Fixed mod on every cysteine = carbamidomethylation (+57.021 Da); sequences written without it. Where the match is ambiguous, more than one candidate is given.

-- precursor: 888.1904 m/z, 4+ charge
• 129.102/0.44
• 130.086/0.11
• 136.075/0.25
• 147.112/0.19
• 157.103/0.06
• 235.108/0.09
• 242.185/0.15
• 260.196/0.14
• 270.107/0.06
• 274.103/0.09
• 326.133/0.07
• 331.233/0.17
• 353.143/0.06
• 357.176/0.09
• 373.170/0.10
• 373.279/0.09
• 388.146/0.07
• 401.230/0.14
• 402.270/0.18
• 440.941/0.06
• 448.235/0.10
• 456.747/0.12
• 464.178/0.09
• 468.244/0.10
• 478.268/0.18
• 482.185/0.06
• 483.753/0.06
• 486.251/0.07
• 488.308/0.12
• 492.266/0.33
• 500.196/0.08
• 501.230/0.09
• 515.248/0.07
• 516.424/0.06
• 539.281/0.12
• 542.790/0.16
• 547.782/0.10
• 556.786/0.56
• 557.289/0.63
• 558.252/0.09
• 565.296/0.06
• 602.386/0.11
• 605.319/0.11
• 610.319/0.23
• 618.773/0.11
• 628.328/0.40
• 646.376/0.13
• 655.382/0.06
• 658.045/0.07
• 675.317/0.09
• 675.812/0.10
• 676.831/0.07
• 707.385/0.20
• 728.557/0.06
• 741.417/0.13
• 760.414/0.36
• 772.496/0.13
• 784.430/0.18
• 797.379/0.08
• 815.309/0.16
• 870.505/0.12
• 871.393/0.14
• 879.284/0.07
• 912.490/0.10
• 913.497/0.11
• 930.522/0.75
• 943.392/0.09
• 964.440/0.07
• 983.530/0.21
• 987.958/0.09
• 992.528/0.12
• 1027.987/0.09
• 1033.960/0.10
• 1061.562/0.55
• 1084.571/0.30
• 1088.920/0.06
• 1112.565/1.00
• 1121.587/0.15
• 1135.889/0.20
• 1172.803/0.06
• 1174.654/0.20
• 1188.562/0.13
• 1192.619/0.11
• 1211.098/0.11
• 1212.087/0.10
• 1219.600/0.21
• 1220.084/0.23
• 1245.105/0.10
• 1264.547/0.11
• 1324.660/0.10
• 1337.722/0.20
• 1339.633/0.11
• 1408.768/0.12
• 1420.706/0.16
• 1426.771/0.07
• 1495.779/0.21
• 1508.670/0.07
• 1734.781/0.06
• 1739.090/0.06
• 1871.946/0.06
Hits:
1) LKQREEQAEPDGTEEADKSAYLMGLNSADLLK (prob. 0.99)
Mods: none; Calculated monoisotopic mass: 3548.7305 Da; Mass error: +0.6 ppm; Explained intensity: 60%; Backbone bonds with an ion: 20 of 31; Source protein: Myosin-7 (MYH7, P12883); Location: 366-397; Organism: Homo sapiens
Peak assignments: 147.112 is y1 +K | 260.196 is y2 +L | 373.279 is y3 +L | 488.308 is y4 +D | 646.376 is y6 +SA | 760.414 is y7 +N | 930.522 is y9 +GL | 1061.562 is y10 +M | 1174.654 is y11 +L | 1337.722 is y12 +Y | 1408.768 is y13 +A | 1495.779 is y14 +S | 1219.600 is y23++ | 242.185 is b2 +LK | 655.382 is b5 +QRE | 784.430 is b6 +E | 912.490 is b7 +Q | 456.747 is b7++ | 983.530 is b8 +A | 492.266 is b8++ | 1112.565 is b9 +E | 556.786 is b9++ | 605.319 is b10++ +P | 1324.660 is b11 +D | 1027.987 is b18++ | 1188.562 is b21++ +SAY | 1245.105 is b22++ +L | 129.102 is y1-H2O | 130.086 is y1-NH3 | 913.497 is y9-NH3 | 1211.098 is y23-NH3++ | 448.235 is b7-NH3++ | 483.753 is b8-NH3++ | 547.782 is b9-H2O++ | 1192.619 is b10-NH3 | 797.379 is b14-H2O++ | 1084.571 is a9 | 235.108 is int. AY | 270.107 is int. PDG | 274.103 is int. DGT | 388.146 is int. NSAD | 500.196 is int. PDGTE | 136.075 is Y immonium | 557.289 is b9++ isotope

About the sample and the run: Source species: Homo sapiens. Proteins were subjected to digestion with trypsin. Precursors were fragmented using HCD.